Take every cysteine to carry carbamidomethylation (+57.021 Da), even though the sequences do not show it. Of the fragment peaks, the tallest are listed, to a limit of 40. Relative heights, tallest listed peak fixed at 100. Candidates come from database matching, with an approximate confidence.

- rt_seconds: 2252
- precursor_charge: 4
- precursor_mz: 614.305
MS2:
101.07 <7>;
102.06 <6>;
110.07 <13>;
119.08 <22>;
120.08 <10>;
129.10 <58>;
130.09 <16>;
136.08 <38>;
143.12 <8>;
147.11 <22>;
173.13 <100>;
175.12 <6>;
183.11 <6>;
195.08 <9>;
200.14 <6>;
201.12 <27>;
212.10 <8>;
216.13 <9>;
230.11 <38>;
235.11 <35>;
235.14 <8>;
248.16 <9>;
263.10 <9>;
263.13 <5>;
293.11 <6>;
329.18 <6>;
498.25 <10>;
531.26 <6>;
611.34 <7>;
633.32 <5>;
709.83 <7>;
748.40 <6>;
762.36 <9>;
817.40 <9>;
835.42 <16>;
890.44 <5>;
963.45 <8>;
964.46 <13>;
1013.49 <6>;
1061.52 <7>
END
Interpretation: SLTQVYESKLEDGNKEQEQTK 0.90
Modifications: none
Calculated monoisotopic mass: 2453.1922 Da
Share of listed intensity explained: 68%
Cleavages seen: 9 of 20
Measured neutral mass: 2453.191 Da
Fragment ions:
- imm. Q, 101.07
- imm. E, 102.06
- y1-H2O, 129.10
- y1-NH3, 130.09
- imm. Y, 136.08
- y1, 147.11
- a2, 173.13
- b2-H2O, 183.11
- b2, 201.12
- internal TQ-H2O, 212.10
- internal SK, 216.13
- internal TQ, 230.11
- y2, 248.16
- internal YE, 293.11
- internal TQV, 329.18
- y9²⁺, 531.26
- y5, 633.32
- y12²⁺, 709.83
- y6, 762.36
- y14²⁺, 817.40
- y16²⁺, 963.45
- y9, 1061.52

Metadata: The sample was prepared from Homo sapiens. Experimental condition: strain: ZR-75-1; material: cultured breast cancer cells; health: breast carcinoma cell line; method: label-free LC-MS/MS, Q Exactive. The protease used was trypsin. Precursors were fragmented using HCD.